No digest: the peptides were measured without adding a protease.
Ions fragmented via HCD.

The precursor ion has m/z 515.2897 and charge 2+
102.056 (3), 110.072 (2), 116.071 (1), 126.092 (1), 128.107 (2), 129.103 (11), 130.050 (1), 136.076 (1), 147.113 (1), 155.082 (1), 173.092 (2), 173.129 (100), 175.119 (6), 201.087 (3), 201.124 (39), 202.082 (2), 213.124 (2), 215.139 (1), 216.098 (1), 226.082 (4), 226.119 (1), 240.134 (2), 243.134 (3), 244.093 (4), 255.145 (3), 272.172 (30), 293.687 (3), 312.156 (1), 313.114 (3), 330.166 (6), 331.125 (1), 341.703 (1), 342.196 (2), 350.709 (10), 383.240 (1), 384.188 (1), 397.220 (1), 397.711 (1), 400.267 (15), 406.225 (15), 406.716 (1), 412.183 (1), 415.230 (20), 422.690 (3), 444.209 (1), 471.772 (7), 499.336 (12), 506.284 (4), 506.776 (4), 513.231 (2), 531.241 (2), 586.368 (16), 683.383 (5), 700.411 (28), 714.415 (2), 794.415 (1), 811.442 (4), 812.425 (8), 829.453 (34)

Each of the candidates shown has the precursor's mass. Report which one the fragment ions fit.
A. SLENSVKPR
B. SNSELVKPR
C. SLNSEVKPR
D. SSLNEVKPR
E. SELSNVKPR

SLENSVKPR (A). Matching b and y ions: 15 for A, 7 for B, 9 for C, 6 for D and 9 for E.

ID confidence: almost certain
Peak annotations: 175.12 is y1, 272.17 is y2, 400.27 is y3, 499.34 is y4, 586.37 is y5, 293.69 is y5++, 700.41 is y6, 350.71 is y6++, 829.45 is y7, 415.23 is y7++, 471.77 is y8++, 201.12 is b2, 330.17 is b3, 444.21 is b4, 531.24 is b5, 255.15 is y2-NH3, 383.24 is y3-NH3, 683.38 is y6-NH3, 341.70 is y6-H2O++, 342.20 is y6-NH3++, 811.44 is y7-H2O, 812.43 is y7-NH3, 406.23 is y7-H2O++, 406.72 is y7-NH3++, 312.16 is b3-H2O, 513.23 is b5-H2O, 173.13 is a2, 506.28 is prec-H2O++, 506.78 is prec-NH3++, 202.08 is internal-NS, 215.14 is internal-LE-CO, 216.10 is internal-EN-CO, 226.08 is internal-EN-H2O, 243.13 is internal-LE, 244.09 is internal-EN, 313.11 is internal-ENS-H2O, 331.13 is internal-ENS, 102.06 is immonium E